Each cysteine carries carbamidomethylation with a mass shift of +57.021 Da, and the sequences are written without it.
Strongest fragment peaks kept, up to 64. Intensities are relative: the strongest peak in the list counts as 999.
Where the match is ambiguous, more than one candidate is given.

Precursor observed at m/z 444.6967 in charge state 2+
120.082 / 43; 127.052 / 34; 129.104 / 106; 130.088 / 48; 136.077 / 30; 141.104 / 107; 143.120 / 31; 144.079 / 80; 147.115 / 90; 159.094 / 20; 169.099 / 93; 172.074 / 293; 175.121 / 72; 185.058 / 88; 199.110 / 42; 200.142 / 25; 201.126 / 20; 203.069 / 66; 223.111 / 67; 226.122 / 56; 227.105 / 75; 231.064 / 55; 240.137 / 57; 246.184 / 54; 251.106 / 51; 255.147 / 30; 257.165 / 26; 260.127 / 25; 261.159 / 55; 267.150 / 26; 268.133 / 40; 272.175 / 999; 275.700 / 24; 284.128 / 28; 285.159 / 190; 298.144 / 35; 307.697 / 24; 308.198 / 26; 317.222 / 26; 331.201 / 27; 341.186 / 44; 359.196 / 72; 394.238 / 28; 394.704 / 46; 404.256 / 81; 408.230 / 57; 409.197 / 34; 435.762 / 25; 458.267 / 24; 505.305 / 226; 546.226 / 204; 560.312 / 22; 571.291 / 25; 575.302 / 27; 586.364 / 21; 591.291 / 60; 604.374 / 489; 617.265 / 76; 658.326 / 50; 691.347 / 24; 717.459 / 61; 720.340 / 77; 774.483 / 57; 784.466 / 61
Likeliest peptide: DDSYFNK, 90%
Modified residues: none; Molecular formula: C39H53N9O15; Precursor error: +14.3 ppm; Protein: Antibiotic biosynthesis monooxygenase (RAK27_07345, A0AAW9K525); Organism: Carnobacterium maltaromaticum
Labelled peaks:
- 120.08: imm(F)
- 129.10: y1-H2O
- 130.09: y1-NH3
- 136.08: imm(Y)
- 147.12: y1
- 203.07: a2
- 231.06: b2
- 261.16: y2
- 408.23: y3
- 571.29: y4
- 658.33: y5
Probably mixed in: NGIVTSAVK/2 at m/z 444.77, with b2 172.07, y2 246.18, b3 285.16, y3 317.22, y4 404.26, y5 505.31, y6 604.37, y7 717.46, y8 774.48

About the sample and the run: Sample details: material: bacterial cells; medium: meat simulation medium; time: exponential growth phase. The protease used was trypsin. The spectra come from Q Exactive HF-X, and fragmentation was by HCD.